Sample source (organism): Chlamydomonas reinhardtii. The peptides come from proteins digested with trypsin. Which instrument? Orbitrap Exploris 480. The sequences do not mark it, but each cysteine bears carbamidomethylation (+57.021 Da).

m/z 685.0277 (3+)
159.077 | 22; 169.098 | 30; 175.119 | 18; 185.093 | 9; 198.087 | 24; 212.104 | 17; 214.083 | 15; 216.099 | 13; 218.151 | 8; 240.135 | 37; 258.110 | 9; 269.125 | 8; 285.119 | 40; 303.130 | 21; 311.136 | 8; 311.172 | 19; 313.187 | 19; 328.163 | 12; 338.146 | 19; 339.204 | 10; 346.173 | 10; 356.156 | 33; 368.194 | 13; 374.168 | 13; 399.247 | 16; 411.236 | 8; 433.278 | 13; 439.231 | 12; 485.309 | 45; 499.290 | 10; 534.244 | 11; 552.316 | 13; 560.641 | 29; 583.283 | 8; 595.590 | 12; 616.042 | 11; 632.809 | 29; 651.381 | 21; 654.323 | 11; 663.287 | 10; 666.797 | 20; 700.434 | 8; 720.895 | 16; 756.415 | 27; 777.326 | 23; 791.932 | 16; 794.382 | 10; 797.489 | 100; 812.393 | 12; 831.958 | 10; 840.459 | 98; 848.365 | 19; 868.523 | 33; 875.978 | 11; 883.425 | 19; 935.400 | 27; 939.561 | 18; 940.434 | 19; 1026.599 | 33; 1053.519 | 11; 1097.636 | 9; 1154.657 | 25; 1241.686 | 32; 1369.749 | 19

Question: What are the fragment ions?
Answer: y5 at 485.309, y7 at 700.434, y8 at 797.489, y8^2 at 399.247, y9 at 868.523, y10 at 939.561, y11 at 1026.599, y12 at 1097.636, y13 at 1154.657, y14 at 1241.686, y16 at 1369.749, y17^2 at 720.895, y18^2 at 756.415, y19^2 at 791.932, y20^2 at 840.459, y21^2 at 875.978, b2 at 159.077, b3 at 216.099, b4 at 303.130, b5 at 374.168, b11 at 812.393, b3-18 at 198.087, b4-18 at 285.119, b5-18 at 356.156, b11-18 at 794.382, a5 at 346.173, internal AP at 169.098, internal PS at 185.093, internal APA at 240.135, internal APAA at 311.172, internal PSK at 313.187, internal PAAV at 339.204, internal PAAAG at 368.194, internal PAAAGA at 439.231, internal PSKPAA at 552.316

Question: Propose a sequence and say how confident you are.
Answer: ASGSAPAAAGASGASAAPSKPAAVK, 99%

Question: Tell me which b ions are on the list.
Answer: b2, b3, b4, b5 and b11.